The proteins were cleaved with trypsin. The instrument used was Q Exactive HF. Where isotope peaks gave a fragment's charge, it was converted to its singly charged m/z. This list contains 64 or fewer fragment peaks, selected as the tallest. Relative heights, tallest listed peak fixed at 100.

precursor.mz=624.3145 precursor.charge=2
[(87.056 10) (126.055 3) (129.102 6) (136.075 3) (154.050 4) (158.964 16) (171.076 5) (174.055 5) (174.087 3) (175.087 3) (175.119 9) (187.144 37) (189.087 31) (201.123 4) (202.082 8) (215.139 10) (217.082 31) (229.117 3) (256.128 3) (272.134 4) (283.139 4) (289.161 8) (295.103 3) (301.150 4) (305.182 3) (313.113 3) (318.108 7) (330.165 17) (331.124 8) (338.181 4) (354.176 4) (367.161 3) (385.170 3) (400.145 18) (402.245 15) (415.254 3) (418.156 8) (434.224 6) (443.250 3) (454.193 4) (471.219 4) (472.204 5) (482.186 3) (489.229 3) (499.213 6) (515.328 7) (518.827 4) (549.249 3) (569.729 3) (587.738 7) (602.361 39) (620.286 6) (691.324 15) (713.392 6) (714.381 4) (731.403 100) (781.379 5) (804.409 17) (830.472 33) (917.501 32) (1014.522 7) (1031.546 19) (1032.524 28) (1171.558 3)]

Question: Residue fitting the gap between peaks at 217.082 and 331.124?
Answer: Difference 114.042, in line with asparagine (N) (residue mass 114.043).

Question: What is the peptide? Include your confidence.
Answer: SENSVESLLNR - 0.99

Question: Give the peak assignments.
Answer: 87.056 -> immonium N | 174.087 -> int(NS-CO) | 175.119 -> y1 | 189.087 -> a2 | 201.123 -> int(SL) | 202.082 -> int(NS) | 217.082 -> b2 | 229.117 -> int(VE) | 272.134 -> y2-NH3 | 283.139 -> int(NSV-H2O) | 289.161 -> y2 | 301.150 -> int(NSV) | 313.113 -> b3-H2O | 330.165 -> int(ESL) | 331.124 -> b3 | 400.145 -> b4-H2O | 402.245 -> y3 | 418.156 -> b4 | 443.250 -> int(ESLL) | 499.213 -> b5-H2O | 515.328 -> y4 | 602.361 -> y5 | 713.392 -> y6-H2O | 714.381 -> y6-NH3 | 731.403 -> y6 | 830.472 -> y7 | 917.501 -> y8 | 1014.522 -> y9-NH3 | 1031.546 -> y9

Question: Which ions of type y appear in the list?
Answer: y1, y2, y3, y4, y5, y6, y7, y8 and y9.